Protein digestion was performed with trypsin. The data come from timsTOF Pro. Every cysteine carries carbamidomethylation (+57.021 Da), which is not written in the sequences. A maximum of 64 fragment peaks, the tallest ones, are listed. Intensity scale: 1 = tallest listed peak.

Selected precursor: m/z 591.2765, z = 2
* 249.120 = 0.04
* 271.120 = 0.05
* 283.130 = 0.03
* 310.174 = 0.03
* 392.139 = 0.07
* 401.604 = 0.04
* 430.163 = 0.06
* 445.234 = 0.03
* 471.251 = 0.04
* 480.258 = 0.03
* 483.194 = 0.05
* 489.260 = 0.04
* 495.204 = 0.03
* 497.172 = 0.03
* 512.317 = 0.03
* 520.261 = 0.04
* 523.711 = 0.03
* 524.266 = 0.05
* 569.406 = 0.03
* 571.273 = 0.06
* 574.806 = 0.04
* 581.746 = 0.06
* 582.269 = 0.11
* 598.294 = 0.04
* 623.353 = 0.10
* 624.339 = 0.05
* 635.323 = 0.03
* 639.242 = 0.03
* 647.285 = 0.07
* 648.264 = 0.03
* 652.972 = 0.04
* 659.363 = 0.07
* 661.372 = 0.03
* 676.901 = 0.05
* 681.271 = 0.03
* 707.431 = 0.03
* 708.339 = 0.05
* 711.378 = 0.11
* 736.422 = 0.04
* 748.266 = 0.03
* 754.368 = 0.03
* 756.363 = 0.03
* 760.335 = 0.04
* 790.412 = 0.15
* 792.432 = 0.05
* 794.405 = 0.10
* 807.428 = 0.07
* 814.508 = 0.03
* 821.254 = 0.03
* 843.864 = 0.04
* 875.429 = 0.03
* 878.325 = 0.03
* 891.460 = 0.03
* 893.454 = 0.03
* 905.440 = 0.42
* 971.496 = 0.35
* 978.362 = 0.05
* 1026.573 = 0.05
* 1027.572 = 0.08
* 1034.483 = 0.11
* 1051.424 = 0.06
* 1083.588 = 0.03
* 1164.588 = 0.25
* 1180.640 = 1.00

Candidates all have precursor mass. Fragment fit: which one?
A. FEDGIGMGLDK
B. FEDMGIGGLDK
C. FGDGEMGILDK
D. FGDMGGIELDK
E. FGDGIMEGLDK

B
Matches (b and y ions) = 4 for A, 6 for B, 1 for C, 1 for D and 1 for E.

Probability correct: 99%
Marked peaks: 489.260 y5, 659.363 y7, 790.412 y8, 905.440 y9, 1034.483 y10, 392.139 b3, 471.251 y5-18, 249.120 a2, 582.269 precursor-18^2+